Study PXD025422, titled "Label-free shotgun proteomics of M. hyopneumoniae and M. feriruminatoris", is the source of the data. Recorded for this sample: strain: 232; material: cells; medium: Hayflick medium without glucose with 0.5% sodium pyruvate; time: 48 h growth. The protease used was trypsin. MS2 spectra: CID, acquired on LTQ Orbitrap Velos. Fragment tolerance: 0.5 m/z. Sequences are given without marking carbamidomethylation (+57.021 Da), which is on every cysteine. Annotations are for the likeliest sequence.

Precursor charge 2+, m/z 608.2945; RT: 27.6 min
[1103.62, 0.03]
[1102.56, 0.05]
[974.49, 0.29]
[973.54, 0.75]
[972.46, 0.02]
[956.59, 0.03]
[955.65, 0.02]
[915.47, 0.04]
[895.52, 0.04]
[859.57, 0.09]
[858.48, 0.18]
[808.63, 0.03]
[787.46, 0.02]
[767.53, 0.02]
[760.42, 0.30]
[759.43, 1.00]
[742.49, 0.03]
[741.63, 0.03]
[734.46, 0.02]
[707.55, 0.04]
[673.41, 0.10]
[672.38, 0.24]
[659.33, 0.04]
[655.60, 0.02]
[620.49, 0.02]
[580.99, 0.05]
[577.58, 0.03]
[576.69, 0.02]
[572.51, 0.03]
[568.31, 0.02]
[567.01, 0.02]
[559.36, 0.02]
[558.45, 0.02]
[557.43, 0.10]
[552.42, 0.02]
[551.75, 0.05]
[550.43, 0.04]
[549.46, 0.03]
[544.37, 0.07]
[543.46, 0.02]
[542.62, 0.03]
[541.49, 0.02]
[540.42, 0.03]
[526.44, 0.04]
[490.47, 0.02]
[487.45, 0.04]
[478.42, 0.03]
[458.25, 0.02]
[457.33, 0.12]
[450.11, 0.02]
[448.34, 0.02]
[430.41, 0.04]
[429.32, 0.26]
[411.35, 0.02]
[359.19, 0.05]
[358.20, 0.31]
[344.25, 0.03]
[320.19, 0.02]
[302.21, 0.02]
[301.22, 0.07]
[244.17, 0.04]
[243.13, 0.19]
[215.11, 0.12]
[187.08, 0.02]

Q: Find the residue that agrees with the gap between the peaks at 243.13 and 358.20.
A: Observed 115.07, residue mass 115.03, matched to aspartate (D).

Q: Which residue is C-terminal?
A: Lysine, symbol K.

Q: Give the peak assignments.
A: 301.22 y3, 429.32 y4, 557.43 y5, 672.38 y6, 759.43 y7, 858.48 y8, 973.54 y9, 1102.56 y10, 243.13 b2, 358.20 b3, 457.33 b4, 544.37 b5, 659.33 b6, 787.46 b7, 915.47 b8, 972.46 b9, 411.35 y4-H2O, 540.42 y5-NH3, 742.49 y7-NH3, 215.11 a2, 359.19 b3 M+1, 430.41 y4 M+1, 458.25 b4 M+1, 558.45 y5 M+1, 673.41 y6 M+1, 760.42 y7 M+1, 859.57 y8 M+1, 974.49 y9 M+1, 1103.62 y10 M+1

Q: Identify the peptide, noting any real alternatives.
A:
* IEDVSDQQGPK (almost certain, 99%)